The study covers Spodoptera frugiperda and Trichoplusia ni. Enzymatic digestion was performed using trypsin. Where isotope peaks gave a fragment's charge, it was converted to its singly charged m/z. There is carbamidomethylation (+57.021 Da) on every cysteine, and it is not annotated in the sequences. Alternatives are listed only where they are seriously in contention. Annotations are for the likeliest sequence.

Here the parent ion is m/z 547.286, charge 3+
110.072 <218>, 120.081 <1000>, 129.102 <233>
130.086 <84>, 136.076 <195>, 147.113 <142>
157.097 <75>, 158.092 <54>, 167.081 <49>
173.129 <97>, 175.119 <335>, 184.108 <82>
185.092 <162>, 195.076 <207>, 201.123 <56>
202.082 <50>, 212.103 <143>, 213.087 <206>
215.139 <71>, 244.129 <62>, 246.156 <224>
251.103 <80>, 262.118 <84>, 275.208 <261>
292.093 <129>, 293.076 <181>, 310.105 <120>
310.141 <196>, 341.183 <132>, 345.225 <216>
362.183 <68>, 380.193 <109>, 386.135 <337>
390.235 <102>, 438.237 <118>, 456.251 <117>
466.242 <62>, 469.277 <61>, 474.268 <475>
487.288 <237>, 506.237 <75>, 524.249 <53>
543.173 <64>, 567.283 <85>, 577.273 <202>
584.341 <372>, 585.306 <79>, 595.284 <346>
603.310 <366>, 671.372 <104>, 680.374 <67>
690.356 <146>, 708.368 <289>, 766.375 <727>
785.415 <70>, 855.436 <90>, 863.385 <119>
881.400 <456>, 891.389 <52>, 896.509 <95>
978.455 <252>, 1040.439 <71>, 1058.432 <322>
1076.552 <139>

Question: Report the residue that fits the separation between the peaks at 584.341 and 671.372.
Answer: A residue mass of 87.032, that of serine (S), matches the observed gap of 87.031.

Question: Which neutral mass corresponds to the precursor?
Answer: The calculation (m/z − 1.00728) × 3 returns 1638.836 Da.

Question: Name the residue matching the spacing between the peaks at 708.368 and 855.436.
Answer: Gap 147.068: phenylalanine (F), residue mass 147.068.

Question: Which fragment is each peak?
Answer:
imm. H 110.072
imm. F 120.081
y1-H2O 129.102
y1-NH3 130.086
y1 147.113
a2 215.139
y2 275.208
int(PPN[Deamidated]) 310.141
int(PN[Deamidated]K) 341.183
b3-H2O 362.183
b3 380.193
y3 390.235
int(PPN[Deamidated]K) 438.237
y4-H2O 469.277
y4 487.288
b5-H2O 506.237
b5 524.249
b6-H2O 577.273
y5 584.341
b6 595.284
y6 671.372
a7 680.374
b7-H2O 690.356
b7 708.368
y7 785.415
b8 855.436

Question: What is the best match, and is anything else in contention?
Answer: ELHSGALFNSPPN[Deamidated]KK
Estimated confidence: probable
Other candidates: none

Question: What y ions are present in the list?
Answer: y1, y2, y3, y4, y5, y6 and y7.

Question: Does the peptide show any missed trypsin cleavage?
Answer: 1 found, after K14.

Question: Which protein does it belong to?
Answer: Inositol-3-phosphate synthase (LOC118271915, A0A9R0DMG0, Spodoptera frugiperda), residues 514 to 528; number of other genes with the same peptide: 1.

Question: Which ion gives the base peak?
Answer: For m/z 120.081, the assignment is imm. F: the immonium ion of phenylalanine.